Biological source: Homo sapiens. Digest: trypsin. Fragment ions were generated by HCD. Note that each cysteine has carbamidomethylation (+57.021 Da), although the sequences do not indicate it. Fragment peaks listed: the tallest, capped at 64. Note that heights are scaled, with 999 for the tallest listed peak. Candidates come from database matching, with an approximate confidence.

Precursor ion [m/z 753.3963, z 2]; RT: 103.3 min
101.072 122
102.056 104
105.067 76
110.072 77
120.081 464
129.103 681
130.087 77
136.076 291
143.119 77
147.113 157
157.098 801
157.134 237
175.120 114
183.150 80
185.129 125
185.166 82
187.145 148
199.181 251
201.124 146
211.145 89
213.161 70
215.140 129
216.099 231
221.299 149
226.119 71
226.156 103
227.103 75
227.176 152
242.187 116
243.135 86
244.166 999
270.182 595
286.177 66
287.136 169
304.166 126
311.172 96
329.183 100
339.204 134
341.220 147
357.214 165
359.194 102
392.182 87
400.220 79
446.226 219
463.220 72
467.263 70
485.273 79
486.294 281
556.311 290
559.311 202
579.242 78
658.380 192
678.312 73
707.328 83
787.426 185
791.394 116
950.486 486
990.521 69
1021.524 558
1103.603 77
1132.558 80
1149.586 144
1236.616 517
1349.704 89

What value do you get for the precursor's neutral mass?
Neutral mass: 1504.778 Da; formula: (m/z − 1.00728) × 2.

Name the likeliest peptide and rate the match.
[+43.0058]-LISQAYEVLSDPK
ID confidence: near certain
Alternatives: none

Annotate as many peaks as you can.
101.072 (imm(Q)); 102.056 (imm(E)); 129.103 (a1); 130.087 (y1-NH3); 136.076 (imm(Y)); 147.113 (y1); 157.098 (b1); 185.166 (internal VL-CO); 201.124 (internal IS); 213.161 (internal VL); 216.099 (internal SQ); 226.156 (y2-H2O); 242.187 (a2); 244.166 (y2); 270.182 (b2); 287.136 (internal SQA); 311.172 (internal ISQ-H2O); 329.183 (internal ISQ); 339.204 (b3-H2O); 357.214 (b3); 359.194 (y3); 392.182 (internal YEV); 400.220 (internal ISQA); 446.226 (y4); 463.220 (internal AYEV); 467.263 (b4-H2O); 485.273 (b4); 556.311 (b5); 559.311 (y5); 658.380 (y6); 787.426 (y7); 950.486 (y8); 1021.524 (y9); 1132.558 (y10-NH3); 1149.586 (y10); 1236.616 (y11); 1349.704 (y12)

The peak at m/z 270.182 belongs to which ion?
m/z 270.182 = b2; the first 2 residues (LI), charge 1+.

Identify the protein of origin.
DnaJ homolog subfamily A member 4 (DNAJA4, Q8WW22), residues 47 to 59.